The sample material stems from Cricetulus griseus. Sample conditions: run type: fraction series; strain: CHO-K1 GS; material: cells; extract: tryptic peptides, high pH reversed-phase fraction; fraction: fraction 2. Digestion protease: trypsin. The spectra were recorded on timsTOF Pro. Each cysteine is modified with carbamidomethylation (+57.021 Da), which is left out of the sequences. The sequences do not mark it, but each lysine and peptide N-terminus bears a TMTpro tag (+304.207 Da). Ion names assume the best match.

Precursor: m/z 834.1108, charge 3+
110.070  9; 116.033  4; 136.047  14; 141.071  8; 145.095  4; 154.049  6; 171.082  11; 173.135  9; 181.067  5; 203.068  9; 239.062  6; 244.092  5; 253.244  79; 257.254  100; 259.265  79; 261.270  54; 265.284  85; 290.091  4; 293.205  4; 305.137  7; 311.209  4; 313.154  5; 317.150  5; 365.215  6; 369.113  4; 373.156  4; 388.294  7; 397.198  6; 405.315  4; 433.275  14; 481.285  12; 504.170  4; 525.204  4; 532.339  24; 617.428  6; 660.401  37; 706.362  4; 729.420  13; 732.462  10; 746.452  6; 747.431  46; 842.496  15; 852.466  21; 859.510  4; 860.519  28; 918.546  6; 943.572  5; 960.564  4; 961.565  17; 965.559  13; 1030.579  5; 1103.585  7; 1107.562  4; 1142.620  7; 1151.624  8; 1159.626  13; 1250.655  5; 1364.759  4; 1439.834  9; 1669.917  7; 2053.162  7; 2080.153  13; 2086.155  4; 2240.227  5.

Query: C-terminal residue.
That is glutamate (E).

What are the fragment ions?
244.09  y2-H2O
433.28  b1
532.34  b2
617.43  ALK internal
660.40  b3
729.42  b4-H2O
732.46  DALK internal
747.43  b4
842.50  b5-H2O
852.47  y5
860.52  b5
961.57  b6
965.56  y6
1103.59  b7-H2O
1151.62  y8
1250.66  b8

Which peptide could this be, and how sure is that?
- QVQSLTCEVDALKGTNE 0.99

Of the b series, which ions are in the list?
b1, b2, b3, b4, b5, b6 and b8.

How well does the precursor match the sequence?
The mass error is -1.2 ppm, as the calculated m/z is 834.1118.

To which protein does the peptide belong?
Vimentin (VIM, P48670), residues 304 to 320.

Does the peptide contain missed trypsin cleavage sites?
The enzyme failed to cut after K13, giving a count of 1.